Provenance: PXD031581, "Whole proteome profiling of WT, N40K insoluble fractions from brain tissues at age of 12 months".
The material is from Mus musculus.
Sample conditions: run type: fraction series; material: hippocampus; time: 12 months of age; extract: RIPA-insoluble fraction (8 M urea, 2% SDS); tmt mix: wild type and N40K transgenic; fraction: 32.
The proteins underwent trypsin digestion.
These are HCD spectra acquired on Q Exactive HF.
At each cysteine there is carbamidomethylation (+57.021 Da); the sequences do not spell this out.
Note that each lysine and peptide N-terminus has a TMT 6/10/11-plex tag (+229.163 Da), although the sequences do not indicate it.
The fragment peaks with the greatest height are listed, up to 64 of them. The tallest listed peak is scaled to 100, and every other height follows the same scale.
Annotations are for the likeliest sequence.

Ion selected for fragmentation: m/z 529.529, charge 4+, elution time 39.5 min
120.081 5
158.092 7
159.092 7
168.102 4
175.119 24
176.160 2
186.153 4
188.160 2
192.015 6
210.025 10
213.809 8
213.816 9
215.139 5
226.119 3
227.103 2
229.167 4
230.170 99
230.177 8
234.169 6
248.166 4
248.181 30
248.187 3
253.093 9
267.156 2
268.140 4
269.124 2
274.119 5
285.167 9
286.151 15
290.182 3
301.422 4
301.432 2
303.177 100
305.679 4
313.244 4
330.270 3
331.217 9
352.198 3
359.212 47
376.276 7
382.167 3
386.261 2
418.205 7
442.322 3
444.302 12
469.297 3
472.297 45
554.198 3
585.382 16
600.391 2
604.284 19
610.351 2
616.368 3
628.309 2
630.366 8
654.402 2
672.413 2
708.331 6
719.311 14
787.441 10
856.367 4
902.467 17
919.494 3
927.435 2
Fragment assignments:
  175.119 y1
  303.177 y2
  418.205 y3
  604.284 y4
  719.311 y5
  856.367 y6
  359.212 b1
  472.297 b2
  585.382 b3
  672.413 b4
  787.441 b5
  902.467 b6
  630.366 b7++
  158.092 y1-NH3
  285.167 y2-H2O
  286.151 y2-NH3
  654.402 b4-H2O
  331.217 a1
  444.302 a2
  253.093 internal HD
  554.198 internal HDWD
  610.351 internal DKH
  159.092 imm W
  230.170 tag ion
Top hit: EILSDDKHDWDQR (99%)
Calculated monoisotopic mass: 2114.0798 Da; Matched intensity: 72%; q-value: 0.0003; Protein: CLIP-associating protein 2 (Clasp2, Q8BRT1); Taxon: Mus musculus; Observed mass: 2114.087 Da; Order not shown by the fragments: none